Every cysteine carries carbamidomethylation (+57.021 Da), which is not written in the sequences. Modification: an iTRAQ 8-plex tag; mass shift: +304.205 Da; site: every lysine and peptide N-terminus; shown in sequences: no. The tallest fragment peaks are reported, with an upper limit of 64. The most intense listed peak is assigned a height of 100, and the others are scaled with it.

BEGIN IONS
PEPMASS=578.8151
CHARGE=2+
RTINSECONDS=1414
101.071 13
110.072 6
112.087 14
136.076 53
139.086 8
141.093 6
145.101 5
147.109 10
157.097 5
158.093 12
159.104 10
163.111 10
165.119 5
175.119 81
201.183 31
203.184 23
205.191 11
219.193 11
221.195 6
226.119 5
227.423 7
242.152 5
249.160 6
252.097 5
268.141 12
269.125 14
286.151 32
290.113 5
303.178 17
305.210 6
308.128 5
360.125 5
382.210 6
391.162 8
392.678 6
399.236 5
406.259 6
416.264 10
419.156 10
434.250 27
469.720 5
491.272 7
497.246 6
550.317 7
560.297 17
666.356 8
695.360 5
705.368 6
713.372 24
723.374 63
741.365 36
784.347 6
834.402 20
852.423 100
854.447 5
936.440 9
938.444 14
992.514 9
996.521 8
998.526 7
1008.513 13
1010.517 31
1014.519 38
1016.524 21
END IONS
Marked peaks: y1 175.119, y2 303.178, y3 416.264, y5 666.356, y6 723.374, b1 434.250, b2 491.272, b4 741.365, b5 854.447, y1-NH3 158.093, y2-NH3 286.151, y3-NH3 399.236, y6-H2O 705.368, b3-H2O 560.297, a1 406.259, a3 550.317, a4 713.372, imm Q 101.071, imm R-NH3 112.087, imm Y 136.076, cleaved tag 305.210
Top hit: EGSYIQR
P(correct): 0.95
Could also be: none
Modified residues: only the fixed ones; Mass error: -3.0 ppm; Neutral mass: 1155.616 Da; Order not fixed by the main ion series: S3-Y4

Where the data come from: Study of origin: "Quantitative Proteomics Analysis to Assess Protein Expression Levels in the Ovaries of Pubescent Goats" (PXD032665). The sample originates from Capra hircus. Recorded for this sample: strain: Anhui white goat; material: ovary; itraq mix: prepubertal and pubertal ovaries. The digesting enzyme was trypsin. Acquisition was done on Q Exactive HF.